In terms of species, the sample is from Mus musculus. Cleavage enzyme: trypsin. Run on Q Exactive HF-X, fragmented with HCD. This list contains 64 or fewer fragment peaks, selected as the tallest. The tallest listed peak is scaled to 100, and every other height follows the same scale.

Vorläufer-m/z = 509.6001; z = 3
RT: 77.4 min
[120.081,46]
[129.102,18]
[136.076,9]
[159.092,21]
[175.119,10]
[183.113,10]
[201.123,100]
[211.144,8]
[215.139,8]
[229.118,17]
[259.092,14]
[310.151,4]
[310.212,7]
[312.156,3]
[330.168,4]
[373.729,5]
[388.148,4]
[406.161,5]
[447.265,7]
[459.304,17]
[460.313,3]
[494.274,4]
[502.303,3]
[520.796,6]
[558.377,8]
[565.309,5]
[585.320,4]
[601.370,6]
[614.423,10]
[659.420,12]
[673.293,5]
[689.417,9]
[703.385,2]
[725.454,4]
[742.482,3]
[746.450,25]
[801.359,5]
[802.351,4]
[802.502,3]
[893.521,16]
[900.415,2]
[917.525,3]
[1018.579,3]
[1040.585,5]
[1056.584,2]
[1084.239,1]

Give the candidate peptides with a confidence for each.
DLEEFFSTVGKVR
Confidence: 99%

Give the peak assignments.
175.119 y1+ +R
459.304 y4+ +GKV
558.377 y5+ +V
659.420 y6+ +T
746.450 y7+ +S
373.729 y7++
893.521 y8+ +F
447.265 y8++
1040.585 y9+ +F
520.796 y9++
585.320 y10++ +E
229.118 b2+ +DL
201.123 a2+
330.168 a3+
259.092 internal EE
388.148 internal EEF-H2O
406.161 internal EEF
120.081 imm. F
Further peaks fit a co-eluting peptide: KYPIVWQGLLALK [z=3] - b4+ 502.303, b5+ 601.370, y6+ 614.423, y7+ 742.482